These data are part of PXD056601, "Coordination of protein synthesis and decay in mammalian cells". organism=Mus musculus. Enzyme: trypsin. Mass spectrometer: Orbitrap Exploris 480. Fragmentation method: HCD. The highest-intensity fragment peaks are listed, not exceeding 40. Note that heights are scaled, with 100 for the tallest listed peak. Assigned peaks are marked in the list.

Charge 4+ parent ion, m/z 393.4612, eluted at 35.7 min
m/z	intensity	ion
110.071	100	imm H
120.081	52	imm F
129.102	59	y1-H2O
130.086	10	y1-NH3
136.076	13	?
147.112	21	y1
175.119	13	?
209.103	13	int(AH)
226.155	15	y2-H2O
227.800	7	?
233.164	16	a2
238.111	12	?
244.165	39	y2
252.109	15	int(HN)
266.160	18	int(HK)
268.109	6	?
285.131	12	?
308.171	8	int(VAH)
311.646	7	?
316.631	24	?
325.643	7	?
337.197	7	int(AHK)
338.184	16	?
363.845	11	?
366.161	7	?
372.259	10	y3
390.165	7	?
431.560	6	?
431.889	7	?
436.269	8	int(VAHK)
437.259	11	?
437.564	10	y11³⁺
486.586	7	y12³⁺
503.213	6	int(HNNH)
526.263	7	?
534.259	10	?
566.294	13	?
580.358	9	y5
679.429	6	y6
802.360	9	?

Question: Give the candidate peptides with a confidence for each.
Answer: {"LFHNNHEVAHKPK": 0.99}